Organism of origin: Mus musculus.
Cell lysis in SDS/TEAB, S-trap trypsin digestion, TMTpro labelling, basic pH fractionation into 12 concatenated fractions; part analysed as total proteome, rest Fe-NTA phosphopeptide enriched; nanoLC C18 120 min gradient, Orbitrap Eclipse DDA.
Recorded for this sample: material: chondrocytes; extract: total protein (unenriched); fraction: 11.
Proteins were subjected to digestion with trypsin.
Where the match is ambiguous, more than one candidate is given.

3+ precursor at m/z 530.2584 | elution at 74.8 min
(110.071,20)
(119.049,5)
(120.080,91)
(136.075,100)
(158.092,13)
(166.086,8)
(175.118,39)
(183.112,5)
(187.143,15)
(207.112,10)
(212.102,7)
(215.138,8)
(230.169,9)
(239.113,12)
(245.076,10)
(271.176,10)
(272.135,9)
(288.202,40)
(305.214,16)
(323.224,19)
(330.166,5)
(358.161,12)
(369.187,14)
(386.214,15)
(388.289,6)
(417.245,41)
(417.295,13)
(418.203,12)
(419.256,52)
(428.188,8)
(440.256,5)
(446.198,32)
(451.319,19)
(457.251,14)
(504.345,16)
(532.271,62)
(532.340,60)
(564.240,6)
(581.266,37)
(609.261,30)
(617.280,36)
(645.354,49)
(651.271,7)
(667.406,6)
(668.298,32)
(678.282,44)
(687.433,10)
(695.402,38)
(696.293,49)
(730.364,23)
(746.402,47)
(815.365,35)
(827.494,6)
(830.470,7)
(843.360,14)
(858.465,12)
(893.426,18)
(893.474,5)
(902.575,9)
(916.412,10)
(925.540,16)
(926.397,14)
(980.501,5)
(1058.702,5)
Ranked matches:
  RDSSYSFTLDELR (secure)
PTMs: none
Formula: C68H105N19O25
Calculated monoisotopic mass: 1587.7529 Da
Protein's organism: Mus musculus
Neutral mass: 1587.753 Da
Order taken from the database: R1-D2
Assigned peaks: 175.118 y1, 288.202 y2, 417.245 y3, 532.271 y4, 645.354 y5, 746.402 y6, 893.474 y7, 980.501 y8, 272.135 b2, 446.198 b4, 609.261 b5, 696.293 b6, 843.360 b7, 158.092 y1-NH3, 271.176 y2-NH3, 428.188 b4-H2O, 678.282 b6-H2O, 926.397 b8-H2O, 418.203 a4, 581.266 a5, 668.298 a6, 815.365 a7, 187.143 internal-TL-CO, 215.138 internal-TL, 245.076 internal-DE, 330.166 internal-TLD, 358.161 internal-LDE, 120.080 imm(F), 136.075 imm(Y)